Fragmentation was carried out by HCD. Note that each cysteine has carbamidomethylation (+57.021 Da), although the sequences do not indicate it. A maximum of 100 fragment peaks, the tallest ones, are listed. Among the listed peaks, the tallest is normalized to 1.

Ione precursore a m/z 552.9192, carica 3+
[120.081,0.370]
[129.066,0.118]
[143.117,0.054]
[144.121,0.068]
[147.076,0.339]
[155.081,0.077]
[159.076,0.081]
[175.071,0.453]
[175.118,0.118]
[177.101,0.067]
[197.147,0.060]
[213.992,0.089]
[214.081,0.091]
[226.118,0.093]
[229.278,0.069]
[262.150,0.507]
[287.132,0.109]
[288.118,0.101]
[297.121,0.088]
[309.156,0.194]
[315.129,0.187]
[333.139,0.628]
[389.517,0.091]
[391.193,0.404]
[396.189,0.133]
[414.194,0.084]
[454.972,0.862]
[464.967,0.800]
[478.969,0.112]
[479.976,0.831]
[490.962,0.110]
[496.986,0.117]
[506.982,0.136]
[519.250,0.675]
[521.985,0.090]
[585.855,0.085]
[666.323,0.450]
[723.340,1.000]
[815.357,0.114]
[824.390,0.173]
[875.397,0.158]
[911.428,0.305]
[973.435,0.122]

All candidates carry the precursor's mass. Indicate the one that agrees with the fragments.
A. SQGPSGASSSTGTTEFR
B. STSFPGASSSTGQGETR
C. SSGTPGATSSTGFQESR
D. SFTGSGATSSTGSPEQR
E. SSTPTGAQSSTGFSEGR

SSGTPGATSSTGFQESR (C). Matched b and y ions per candidate: 2 for A, 1 for B, 10 for C, 1 for D and 2 for E.

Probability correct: 99%
Assignments: 723.340: y(6), 519.250: y(4), 333.139: b(4), 262.150: y(2), 175.071: b(2), 666.323: y(5), 391.193: y(3), 120.081: immonium F, 147.076: a(2), 911.428: y(8), 315.129: b(4)-H2O, 824.390: y(7), 175.118: y(1), 129.066: internal GA, 815.357: b(10)-H2O, 226.118: internal PGA, 214.081: b(3)-H2O, 414.194: internal PGATS, 159.076: internal GT, 155.081: internal PG